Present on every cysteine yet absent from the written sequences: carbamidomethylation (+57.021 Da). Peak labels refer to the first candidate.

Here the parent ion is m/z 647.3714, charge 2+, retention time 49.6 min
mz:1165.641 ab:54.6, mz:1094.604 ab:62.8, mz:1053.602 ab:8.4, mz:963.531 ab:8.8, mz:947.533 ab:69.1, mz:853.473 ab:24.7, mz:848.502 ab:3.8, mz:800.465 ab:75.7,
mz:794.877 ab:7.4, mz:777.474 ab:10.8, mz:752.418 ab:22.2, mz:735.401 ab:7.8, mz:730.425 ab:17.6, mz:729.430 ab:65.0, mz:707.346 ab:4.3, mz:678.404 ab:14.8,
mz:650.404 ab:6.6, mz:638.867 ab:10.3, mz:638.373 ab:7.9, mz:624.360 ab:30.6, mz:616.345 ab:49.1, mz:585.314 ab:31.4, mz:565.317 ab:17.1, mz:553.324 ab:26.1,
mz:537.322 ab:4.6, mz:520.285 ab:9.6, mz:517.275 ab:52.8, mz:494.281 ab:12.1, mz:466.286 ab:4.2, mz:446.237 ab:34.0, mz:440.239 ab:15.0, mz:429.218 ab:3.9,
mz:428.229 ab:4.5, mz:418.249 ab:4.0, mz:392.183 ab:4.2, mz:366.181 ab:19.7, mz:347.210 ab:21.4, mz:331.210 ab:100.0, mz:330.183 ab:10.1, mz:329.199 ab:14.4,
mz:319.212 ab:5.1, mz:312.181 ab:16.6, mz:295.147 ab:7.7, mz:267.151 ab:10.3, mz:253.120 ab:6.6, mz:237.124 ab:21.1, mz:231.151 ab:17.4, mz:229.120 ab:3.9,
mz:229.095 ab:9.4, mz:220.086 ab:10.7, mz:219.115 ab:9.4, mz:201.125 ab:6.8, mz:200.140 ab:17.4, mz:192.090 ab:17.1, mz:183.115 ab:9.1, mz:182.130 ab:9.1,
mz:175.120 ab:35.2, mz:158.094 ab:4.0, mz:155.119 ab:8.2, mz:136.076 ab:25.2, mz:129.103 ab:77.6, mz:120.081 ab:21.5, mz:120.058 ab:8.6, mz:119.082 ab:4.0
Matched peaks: 175.120 = y1 | 331.210 = y3 | 446.237 = y4 | 517.275 = y5 | 616.345 = y6 | 729.430 = y7 | 800.465 = y8 | 947.533 = y9 | 1094.604 = y10 | 1165.641 = y11 | 200.140 = b2 | 347.210 = b3 | 494.281 = b4 | 565.317 = b5 | 678.404 = b6 | 777.474 = b7 | 848.502 = b8 | 963.531 = b9 | 158.094 = y1-17 | 428.229 = y4-18 | 182.130 = b2-18 | 183.115 = b2-17 | 329.199 = b3-18 | 330.183 = b3-17 | 319.212 = a3 | 466.286 = a4 | 537.322 = a5 | 650.404 = a6 | 638.373 = precursor-18^2 | 638.867 = precursor-17^2 | 219.115 = int AF | 267.151 = int FF-28 | 295.147 = int FF | 366.181 = int AFF | 120.081 = imm F
Best match: KAFFALVAN(+0.98)GVR
Estimated probability: 99%
Also possible: none close
Formula: C61H96N16O15 | Precursor mass error: +3.2 ppm | Explained intensity: 66% | Backbone bonds with an ion: 10 of 11 | Measured neutral mass: 1292.728 Da

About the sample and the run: Material from Homo sapiens was analysed. The digesting enzyme was trypsin. Method used for fragmentation: HCD.